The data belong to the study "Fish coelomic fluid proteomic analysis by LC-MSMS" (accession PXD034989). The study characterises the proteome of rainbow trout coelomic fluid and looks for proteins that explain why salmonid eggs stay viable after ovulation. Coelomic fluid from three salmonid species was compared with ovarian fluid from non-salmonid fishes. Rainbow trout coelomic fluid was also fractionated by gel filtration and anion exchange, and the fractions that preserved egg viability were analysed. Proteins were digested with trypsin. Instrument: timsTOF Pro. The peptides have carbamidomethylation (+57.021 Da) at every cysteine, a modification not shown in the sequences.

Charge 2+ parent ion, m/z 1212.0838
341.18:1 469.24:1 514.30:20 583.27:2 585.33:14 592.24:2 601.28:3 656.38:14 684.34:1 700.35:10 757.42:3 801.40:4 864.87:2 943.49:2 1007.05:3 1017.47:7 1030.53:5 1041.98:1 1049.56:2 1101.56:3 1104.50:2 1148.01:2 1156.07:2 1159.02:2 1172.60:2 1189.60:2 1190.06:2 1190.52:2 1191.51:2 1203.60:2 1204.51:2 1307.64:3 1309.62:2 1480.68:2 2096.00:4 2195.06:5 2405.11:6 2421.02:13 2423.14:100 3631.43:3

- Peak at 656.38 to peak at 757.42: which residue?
  The gap comes to 101.04. The residue that fits is threonine (T), residue mass 101.05.

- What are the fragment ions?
  y5 514.30
y6 +A 585.33
y7 +A 656.38
y8 +T 757.42
y9 +W 943.49
y10 +S 1030.53
y11 +A 1101.56
y12 +A 1172.60
y21 2096.00
y22 +V 2195.06
b6 601.28
b7 +V 700.35
b8 +T 801.40
b10 +DT 1017.47
b11 +S 1104.50
b15 1480.68
b6-H2O 583.27
internal TAAP 341.18

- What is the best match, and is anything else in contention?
  DLVTGDVTDTSFAASWTAAPGNVK 0.99

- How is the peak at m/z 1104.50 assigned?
  The signal at m/z 1104.50 corresponds to b11, namely the first 11 residues (DLVTGDVTDTS), charge 1+.

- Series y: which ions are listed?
  y5, y6, y7, y8, y9, y10, y11, y12, y21 and y22.